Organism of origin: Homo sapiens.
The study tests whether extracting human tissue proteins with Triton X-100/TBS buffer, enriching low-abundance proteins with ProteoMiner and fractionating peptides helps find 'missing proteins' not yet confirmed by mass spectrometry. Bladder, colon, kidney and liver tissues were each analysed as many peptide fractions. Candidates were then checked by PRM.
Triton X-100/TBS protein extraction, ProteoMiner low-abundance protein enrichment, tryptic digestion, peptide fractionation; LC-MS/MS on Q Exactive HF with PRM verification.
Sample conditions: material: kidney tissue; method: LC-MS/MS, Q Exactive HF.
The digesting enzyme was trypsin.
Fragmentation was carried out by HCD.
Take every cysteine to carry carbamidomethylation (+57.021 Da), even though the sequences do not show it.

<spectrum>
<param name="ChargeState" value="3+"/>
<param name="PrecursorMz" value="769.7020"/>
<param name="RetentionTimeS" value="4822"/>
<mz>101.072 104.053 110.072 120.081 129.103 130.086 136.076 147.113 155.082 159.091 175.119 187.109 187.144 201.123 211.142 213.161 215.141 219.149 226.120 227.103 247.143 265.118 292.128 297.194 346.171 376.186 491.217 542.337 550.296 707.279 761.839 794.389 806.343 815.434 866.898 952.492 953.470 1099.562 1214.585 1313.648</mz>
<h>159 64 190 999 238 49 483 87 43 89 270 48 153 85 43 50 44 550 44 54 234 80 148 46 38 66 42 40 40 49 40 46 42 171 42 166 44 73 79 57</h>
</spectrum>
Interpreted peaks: y1 +R at 175.119 | y7 at 815.434 | y8 +H at 952.492 | y9 +F at 1099.562 | y10 +D at 1214.585 | y11 +V at 1313.648 | b2 +FV at 247.143 | b3 +E at 376.186 | a2 at 219.149 | YQ internal at 292.128 | imm(Q) at 101.072 | imm(H) at 110.072 | imm(F) at 120.081 | imm(Y) at 136.076
Top candidate: FVEYYQYVDFHNQLGLDR isolated at M+1
Conf.: fairly confident, 90%
Mods: none
Chemical formula: C108H148N26O31
Calculated monoisotopic mass: 2305.0804 Da
Bond coverage: 8 of 17
Protein: DNA excision repair protein ERCC-5 (ERCC5, P28715)
Position in protein: 831-848
Order not fixed by the main ion series: F1-V2, Y4-Y7, N12-D17